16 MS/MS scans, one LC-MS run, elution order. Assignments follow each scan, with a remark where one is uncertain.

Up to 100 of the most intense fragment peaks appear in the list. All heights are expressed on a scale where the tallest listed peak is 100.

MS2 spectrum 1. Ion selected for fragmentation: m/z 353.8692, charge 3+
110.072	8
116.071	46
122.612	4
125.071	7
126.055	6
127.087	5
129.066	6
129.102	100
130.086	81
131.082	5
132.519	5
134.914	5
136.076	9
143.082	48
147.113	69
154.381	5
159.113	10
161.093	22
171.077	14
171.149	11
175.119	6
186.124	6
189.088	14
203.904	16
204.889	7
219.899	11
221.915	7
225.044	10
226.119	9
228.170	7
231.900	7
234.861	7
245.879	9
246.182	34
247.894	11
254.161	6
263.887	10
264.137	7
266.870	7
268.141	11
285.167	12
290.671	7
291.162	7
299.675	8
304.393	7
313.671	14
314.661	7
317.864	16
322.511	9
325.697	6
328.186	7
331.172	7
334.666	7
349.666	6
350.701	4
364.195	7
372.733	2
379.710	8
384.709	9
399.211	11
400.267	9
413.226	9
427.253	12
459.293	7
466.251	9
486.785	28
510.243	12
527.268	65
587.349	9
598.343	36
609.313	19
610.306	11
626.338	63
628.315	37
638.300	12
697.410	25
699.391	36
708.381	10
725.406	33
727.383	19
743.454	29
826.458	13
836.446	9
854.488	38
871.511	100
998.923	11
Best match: STQRQNVVK
Certainty: confident
Chemical formula: C43H78N16O15 | Precursor error: +2.4 ppm | Backbone bonds with an ion: 7 of 8 | Taxon: Homo sapiens | Observed mass: 1058.586 Da
Assigned peaks: 129.102 = y1-H2O; 130.086 = y1-NH3; 147.113 = y1; 161.093 = a2; 171.077 = b2-H2O; 189.088 = b2; 228.170 = y2-H2O; 246.182 = y2; 349.666 = b6-NH3++; 399.211 = int RQN; 413.226 = int QRQ; 459.293 = y4; 486.785 = y8++; 527.268 = int QRQN; 587.349 = y5; 743.454 = y6; 854.488 = y7-NH3; 871.511 = y7

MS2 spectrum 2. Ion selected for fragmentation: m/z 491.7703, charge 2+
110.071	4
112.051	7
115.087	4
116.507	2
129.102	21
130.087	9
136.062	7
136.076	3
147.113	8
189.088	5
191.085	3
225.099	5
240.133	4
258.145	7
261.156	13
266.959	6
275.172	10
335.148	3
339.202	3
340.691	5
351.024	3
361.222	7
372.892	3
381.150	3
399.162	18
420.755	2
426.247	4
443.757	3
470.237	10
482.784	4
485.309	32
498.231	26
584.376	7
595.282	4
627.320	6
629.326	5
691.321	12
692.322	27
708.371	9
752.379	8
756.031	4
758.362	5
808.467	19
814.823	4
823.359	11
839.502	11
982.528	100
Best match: none found
Observed mass: 981.526 Da

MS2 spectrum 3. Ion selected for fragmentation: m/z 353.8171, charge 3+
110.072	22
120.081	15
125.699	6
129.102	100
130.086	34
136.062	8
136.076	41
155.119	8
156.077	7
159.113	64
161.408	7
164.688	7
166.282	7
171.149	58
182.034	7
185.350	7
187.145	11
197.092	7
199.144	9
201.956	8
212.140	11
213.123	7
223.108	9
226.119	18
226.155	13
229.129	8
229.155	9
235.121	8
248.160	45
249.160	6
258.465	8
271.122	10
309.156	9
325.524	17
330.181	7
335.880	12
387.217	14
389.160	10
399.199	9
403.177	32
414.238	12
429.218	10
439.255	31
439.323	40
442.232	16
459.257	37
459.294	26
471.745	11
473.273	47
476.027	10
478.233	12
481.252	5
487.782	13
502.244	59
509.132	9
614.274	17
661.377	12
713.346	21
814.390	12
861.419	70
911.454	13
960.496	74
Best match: unidentified
Observed mass: 1058.429 Da

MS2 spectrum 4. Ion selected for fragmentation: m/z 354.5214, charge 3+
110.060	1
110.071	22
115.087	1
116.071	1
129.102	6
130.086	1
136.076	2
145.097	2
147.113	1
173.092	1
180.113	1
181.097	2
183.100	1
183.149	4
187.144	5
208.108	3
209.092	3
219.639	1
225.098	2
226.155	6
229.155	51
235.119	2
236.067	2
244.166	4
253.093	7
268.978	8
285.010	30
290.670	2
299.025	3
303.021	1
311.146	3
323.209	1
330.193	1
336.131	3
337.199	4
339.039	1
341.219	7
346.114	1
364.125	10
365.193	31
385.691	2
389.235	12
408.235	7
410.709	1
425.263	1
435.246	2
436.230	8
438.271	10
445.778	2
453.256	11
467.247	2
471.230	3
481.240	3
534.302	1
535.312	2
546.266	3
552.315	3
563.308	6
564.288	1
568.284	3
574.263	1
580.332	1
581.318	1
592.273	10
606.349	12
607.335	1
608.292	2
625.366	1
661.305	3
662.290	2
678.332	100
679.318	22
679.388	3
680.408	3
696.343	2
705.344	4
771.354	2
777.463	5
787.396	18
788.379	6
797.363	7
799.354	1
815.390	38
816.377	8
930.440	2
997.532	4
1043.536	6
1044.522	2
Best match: none found
Observed mass: 1060.542 Da
Part of the spectrum fits: ATLPKNPPPK [z=3] - 147.113 = y1; 173.092 = b2; 244.166 = y2; 341.219 = y3; 438.271 = y4; 552.315 = y5; 625.366 = b6; 680.408 = y6; 777.463 = y7

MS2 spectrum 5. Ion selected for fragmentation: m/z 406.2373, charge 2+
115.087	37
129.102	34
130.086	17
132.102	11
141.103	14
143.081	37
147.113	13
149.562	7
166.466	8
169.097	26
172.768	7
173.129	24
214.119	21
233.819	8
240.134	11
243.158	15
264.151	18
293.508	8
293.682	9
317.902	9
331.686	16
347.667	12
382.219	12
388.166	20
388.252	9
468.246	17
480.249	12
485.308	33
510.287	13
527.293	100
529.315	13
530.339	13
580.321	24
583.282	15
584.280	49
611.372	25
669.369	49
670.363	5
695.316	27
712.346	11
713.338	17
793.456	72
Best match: no confident match
Observed mass: 810.460 Da

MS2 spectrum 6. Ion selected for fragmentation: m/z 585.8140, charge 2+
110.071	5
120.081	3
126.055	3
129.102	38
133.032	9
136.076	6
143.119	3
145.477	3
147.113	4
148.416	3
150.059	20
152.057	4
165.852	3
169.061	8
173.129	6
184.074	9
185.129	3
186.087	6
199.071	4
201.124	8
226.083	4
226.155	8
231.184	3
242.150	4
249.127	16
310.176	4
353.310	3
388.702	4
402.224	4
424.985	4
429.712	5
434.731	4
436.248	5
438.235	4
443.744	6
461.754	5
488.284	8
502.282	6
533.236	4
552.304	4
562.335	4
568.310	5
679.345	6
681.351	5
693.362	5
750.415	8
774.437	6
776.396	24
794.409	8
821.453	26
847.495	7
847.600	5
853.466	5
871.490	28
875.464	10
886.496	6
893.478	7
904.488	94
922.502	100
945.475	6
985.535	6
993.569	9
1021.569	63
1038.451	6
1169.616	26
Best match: KPPPATGTATVM
Certainty: fairly confident
Chemical formula: C51H87N13O16S | Precursor error: +1.7 ppm | Backbone bonds with an ion: 5 of 11 | Taxon: Homo sapiens | Observed mass: 1169.613 Da
Assigned peaks: 150.059 = y1; 173.129 = int TV-CO; 201.124 = int TV; 226.155 = b2; 249.127 = y2; 402.224 = b9-H2O++; 461.754 = b10++; 502.282 = b11-H2O++; 750.415 = b8; 821.453 = b9; 904.488 = b10-H2O; 922.502 = b10; 945.475 = y10; 993.569 = a11; 1021.569 = b11

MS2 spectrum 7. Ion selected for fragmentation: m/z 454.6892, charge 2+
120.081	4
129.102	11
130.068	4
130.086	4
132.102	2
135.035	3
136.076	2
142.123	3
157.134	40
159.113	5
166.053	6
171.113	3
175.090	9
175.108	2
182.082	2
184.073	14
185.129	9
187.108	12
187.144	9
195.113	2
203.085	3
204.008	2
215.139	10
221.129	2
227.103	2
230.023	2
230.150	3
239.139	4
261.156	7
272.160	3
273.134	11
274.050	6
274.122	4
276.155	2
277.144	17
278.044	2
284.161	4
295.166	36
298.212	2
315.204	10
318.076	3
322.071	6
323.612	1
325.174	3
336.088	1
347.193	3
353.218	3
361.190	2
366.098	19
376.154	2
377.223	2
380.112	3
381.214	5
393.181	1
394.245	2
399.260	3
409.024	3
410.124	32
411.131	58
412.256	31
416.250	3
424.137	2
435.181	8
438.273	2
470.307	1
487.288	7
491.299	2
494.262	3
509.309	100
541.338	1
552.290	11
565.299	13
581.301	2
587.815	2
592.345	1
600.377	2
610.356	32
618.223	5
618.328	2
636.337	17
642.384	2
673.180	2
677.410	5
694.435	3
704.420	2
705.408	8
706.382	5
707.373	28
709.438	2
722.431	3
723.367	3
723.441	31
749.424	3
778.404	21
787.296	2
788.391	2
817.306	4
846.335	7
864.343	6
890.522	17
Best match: no peptide assigned
Observed mass: 907.364 Da
Part of the spectrum fits: MAAAAFAEK [z=2] - 203.085 = b2; 274.122 = b3; 276.155 = y2; 347.193 = y3; 494.262 = y4; 565.299 = y5; 636.337 = y6; 707.373 = y7; 778.404 = y8

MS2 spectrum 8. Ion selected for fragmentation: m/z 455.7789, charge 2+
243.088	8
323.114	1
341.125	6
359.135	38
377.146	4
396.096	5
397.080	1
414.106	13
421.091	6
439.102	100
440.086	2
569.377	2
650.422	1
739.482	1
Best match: no confident match
Observed mass: 909.543 Da

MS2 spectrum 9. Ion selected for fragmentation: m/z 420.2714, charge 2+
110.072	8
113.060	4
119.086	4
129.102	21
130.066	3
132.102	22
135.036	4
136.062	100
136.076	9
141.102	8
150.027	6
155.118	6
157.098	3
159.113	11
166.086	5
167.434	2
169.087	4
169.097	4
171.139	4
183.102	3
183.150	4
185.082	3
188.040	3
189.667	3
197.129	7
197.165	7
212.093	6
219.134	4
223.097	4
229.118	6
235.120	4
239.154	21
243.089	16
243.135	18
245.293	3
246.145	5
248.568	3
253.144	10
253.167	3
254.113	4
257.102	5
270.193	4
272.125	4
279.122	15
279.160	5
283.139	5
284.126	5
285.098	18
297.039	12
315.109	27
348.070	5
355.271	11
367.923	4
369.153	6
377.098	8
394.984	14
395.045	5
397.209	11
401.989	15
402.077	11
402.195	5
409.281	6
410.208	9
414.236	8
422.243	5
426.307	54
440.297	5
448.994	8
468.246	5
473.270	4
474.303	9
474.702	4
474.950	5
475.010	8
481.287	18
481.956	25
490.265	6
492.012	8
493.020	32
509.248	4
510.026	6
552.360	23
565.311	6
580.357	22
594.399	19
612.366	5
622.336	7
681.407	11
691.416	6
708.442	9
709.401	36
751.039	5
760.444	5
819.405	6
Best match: KIIAPANL
Certainty: leaning
Observed mass: 838.528 Da
Assigned peaks: 132.102 = y1; 229.118 = y2-NH3; 246.145 = y2; 355.271 = b3; 397.209 = y4-NH3; 409.281 = b4-NH3; 414.236 = y4; 426.307 = b4; 468.246 = y5-NH3; 594.399 = b6; 691.416 = b7-NH3; 708.442 = b7

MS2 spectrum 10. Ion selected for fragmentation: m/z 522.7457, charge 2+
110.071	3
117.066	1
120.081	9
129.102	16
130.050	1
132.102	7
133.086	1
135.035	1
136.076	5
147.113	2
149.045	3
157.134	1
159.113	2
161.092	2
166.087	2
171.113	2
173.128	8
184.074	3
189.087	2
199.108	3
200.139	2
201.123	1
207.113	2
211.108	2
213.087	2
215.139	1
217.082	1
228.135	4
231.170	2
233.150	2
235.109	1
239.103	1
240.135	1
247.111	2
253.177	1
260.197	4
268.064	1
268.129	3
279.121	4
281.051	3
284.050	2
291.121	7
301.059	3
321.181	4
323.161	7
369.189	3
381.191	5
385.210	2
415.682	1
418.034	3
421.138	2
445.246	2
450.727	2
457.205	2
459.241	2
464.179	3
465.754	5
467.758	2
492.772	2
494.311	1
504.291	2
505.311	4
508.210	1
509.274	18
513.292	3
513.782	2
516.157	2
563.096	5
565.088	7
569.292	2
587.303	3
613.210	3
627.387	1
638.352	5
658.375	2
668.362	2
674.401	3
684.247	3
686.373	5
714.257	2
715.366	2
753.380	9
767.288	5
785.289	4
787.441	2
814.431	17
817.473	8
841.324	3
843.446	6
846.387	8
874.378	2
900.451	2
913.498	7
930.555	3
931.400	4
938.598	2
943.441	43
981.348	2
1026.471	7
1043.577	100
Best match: no peptide assigned
Observed mass: 1043.477 Da

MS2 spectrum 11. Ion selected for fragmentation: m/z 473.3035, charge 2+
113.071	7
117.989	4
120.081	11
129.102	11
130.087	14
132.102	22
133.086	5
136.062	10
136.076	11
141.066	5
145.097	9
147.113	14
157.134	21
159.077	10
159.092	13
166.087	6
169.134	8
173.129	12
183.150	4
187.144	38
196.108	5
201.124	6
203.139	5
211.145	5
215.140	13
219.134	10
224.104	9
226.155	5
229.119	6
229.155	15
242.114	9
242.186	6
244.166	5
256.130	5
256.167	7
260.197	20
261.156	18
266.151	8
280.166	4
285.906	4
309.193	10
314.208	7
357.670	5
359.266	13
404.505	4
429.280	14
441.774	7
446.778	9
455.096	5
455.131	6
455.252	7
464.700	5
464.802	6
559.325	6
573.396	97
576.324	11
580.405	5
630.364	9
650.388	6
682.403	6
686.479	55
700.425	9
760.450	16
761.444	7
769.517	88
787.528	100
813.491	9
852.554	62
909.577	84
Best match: GTTITLVLK
Certainty: confident
Chemical formula: C43H80N10O13 | Precursor error: +1.9 ppm | Backbone bonds with an ion: 6 of 8 | Taxon: Homo sapiens | Observed mass: 944.592 Da
Assigned peaks: 129.102 = y1-H2O; 130.087 = y1-NH3; 141.066 = b2-H2O; 147.113 = y1; 159.077 = b2; 242.114 = b3-H2O; 242.186 = y2-H2O; 260.197 = y2; 314.208 = int TLV; 359.266 = y3; 573.396 = y5; 686.479 = y6; 769.517 = y7-H2O; 787.528 = y7

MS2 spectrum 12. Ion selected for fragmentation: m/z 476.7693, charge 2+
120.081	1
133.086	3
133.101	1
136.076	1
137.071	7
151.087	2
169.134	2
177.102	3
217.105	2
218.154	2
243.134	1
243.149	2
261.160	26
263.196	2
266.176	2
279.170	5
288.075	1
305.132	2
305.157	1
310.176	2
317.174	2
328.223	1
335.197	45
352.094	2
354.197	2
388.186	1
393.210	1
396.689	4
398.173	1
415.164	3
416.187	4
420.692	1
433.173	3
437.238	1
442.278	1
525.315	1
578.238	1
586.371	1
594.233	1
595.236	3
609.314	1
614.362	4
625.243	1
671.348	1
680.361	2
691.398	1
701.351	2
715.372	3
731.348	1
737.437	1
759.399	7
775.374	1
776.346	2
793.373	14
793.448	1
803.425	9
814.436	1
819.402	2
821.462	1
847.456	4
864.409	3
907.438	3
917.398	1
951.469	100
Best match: unassigned
Observed mass: 951.524 Da

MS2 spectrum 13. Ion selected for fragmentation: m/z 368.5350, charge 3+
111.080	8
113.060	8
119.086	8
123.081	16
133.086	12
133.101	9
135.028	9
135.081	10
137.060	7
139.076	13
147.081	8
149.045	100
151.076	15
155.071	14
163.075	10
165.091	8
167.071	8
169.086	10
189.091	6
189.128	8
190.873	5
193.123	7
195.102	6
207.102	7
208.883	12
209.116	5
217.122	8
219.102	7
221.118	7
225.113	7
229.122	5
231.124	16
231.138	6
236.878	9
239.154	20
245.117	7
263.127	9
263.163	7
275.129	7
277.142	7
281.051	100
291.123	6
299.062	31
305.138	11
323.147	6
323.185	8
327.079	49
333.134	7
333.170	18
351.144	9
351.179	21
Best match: unassigned
Observed mass: 1102.583 Da

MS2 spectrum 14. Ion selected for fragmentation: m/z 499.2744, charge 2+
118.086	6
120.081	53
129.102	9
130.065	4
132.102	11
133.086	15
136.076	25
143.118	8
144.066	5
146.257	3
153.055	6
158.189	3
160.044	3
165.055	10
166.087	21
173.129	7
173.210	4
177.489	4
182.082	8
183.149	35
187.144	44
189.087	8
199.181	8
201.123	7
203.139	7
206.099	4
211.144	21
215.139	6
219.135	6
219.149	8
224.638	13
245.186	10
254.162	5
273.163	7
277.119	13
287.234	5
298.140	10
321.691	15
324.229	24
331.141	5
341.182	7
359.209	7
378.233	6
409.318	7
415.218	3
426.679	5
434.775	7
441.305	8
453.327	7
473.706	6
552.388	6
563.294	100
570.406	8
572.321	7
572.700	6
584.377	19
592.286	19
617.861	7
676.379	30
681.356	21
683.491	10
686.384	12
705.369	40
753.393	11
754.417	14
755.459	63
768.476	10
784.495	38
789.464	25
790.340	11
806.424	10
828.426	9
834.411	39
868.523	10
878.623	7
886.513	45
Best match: unassigned
Observed mass: 996.534 Da

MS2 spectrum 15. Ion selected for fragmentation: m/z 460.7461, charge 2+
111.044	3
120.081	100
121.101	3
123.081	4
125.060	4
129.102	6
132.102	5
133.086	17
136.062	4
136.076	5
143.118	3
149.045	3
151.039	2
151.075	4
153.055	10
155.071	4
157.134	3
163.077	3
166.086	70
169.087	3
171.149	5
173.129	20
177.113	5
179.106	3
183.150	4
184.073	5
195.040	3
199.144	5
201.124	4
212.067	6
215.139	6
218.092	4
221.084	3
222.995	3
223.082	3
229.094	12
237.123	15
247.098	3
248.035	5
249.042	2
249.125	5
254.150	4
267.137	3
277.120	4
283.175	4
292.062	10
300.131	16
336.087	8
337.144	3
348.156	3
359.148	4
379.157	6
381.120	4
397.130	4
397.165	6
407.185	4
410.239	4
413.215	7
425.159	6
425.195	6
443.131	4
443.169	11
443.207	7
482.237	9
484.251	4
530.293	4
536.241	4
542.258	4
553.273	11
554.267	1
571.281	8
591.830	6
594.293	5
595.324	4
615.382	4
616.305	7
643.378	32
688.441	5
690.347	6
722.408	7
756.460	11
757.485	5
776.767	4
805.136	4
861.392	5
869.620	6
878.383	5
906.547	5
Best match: NNAIASLAF
Certainty: confident
Chemical formula: C41H65N11O13 | Precursor error: +1.4 ppm | Backbone bonds with an ion: 7 of 8 | Taxon: Homo sapiens | Observed mass: 919.478 Da
Assigned peaks: 120.081 = F immonium; 166.086 = y1; 212.067 = b2-NH3; 229.094 = b2; 237.123 = y2; 300.131 = b3; 413.215 = b4; 484.251 = b5; 553.273 = b6-H2O; 571.281 = b6

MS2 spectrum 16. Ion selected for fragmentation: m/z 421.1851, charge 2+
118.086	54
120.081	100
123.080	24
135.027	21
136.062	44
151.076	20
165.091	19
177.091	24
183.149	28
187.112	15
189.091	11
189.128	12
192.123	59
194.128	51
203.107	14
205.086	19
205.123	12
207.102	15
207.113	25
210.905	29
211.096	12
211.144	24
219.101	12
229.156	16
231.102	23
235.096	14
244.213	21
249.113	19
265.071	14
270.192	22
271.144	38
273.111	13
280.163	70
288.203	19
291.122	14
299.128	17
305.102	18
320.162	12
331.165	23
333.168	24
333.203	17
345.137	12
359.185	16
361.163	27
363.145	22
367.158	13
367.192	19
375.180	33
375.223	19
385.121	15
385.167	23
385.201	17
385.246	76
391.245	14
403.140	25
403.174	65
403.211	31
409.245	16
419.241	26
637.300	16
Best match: no reliable match
Observed mass: 840.356 Da

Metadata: The material is from Homo sapiens. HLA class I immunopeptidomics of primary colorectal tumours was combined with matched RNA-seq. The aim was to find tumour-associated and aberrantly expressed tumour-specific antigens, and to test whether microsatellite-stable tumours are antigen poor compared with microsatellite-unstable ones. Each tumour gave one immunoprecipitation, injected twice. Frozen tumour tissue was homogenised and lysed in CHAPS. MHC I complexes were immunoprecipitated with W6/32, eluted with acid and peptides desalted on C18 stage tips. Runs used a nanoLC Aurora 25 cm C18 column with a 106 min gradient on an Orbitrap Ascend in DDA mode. Take into account that no protease digestion was applied to these peptides. Note that the instrument was Orbitrap Ascend.